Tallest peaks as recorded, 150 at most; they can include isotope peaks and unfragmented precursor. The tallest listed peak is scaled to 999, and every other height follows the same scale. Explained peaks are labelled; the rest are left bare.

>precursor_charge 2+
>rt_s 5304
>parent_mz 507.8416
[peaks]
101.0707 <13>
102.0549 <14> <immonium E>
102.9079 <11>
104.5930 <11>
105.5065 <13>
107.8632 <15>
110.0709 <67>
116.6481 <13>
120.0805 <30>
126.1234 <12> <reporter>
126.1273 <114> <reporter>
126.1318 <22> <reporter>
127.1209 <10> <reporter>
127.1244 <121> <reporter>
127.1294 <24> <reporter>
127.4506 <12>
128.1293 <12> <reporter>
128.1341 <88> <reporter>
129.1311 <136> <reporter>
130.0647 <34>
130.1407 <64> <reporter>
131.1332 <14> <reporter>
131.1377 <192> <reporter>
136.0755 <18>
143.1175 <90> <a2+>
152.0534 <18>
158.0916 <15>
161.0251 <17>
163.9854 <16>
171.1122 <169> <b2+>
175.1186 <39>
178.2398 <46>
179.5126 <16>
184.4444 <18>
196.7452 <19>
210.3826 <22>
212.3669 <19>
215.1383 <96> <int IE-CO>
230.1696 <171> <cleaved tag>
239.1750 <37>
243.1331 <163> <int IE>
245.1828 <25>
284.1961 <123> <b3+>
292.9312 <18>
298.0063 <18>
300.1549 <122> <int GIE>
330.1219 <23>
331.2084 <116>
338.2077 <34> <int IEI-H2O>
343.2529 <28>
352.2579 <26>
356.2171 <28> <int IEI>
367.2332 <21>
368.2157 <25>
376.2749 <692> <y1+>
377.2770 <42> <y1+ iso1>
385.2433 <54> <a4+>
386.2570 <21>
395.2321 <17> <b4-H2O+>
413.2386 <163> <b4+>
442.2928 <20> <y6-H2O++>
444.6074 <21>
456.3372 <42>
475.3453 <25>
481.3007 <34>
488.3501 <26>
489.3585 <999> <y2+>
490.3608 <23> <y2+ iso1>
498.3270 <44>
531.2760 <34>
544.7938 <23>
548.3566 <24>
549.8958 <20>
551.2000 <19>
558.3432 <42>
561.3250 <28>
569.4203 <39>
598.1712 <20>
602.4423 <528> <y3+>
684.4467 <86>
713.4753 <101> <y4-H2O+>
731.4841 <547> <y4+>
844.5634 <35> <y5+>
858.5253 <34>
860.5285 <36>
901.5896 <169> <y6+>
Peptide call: IGIEIIK[+229.1629] (prob. 99%)
Explained intensity: 78%; Bond coverage: 6 of 6; Protein match: 60 kDa heat shock protein, mitochondrial (A0ABI7YC12); Protein positions: 453-459; Protein's organism: Felis catus; Order not shown by the fragments: none

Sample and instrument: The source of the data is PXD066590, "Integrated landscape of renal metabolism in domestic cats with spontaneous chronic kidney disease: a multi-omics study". The sample was obtained from Felis catus. The sample: material: kidney medulla. The digest was prepared with trypsin. MS/MS acquired on Orbitrap Fusion Lumos.